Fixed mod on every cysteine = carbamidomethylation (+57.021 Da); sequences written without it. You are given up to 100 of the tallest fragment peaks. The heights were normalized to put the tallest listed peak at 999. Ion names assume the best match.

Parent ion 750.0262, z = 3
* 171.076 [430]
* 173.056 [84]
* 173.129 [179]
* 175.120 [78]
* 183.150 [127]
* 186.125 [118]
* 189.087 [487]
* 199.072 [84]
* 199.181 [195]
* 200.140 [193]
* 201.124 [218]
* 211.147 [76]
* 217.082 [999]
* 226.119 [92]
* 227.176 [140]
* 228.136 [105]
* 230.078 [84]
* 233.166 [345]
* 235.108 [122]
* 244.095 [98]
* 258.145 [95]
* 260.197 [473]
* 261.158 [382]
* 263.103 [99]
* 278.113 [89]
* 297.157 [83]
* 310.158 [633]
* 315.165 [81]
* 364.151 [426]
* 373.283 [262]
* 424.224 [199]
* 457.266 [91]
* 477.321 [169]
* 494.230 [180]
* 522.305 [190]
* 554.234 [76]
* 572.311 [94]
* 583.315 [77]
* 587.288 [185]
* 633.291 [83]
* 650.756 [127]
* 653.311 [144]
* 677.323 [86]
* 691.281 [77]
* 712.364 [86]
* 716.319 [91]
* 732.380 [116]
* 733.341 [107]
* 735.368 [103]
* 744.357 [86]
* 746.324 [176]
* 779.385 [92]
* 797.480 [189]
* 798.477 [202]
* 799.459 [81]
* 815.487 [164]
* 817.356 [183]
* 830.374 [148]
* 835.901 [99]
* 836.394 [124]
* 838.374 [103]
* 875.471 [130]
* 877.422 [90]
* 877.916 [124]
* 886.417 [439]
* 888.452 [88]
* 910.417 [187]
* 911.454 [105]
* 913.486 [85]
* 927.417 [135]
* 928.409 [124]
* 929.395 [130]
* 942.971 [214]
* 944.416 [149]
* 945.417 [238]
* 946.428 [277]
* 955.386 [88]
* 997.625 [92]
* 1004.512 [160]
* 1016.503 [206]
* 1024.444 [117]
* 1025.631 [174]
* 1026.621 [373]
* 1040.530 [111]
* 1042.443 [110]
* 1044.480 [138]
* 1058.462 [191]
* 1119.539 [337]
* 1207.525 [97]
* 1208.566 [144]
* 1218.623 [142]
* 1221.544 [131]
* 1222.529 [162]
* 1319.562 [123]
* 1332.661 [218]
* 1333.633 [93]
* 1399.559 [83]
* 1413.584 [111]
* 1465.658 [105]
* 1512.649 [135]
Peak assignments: 189.087 a2+; 199.072 b2-H2O+; 217.082 b2+; 260.197 y2+; 364.151 b3+; 373.283 y3+; 735.368 y12++; 744.357 p-NH3+++; 835.901 y14++; 875.471 y7+; 877.422 y15-H2O++; 877.916 y15-NH3++; 886.417 y15++; 929.395 b16-H2O++; 942.971 y16++; 1004.512 y8+; 1016.503 y17++; 1119.539 y9+; 1218.623 y10+; 1332.661 y11+
Candidate: TDFITNSHNVDECENVILK 99%
Formula: C95H150N26O35S | Theoretical neutral mass: 2247.0478 Da | Precursor mass error: +4.0 ppm | Matched intensity: 31% | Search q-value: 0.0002
Likely co-fragmented peptide: ILLHPGPSPLYNNNEYYNK/3 at m/z 749.38, with 227.176 b2+; 261.158 y2+; 424.224 y3+; 477.321 b4+; 587.288 y4+; 815.487 b8+; 830.374 y6+; 944.416 y7+; 1058.462 y8+

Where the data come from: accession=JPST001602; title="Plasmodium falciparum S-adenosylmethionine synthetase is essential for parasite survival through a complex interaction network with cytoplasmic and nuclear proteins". Experimental condition: organism: Plasmodium falciparum; strain: NF54; extract: streptavidin pull-down of biotinylated proteins; method: nanoLC-MS/MS Orbitrap Exploris 480 DDA positive mode. The protein sample was treated with trypsin for digestion. Fragmentation | HCD.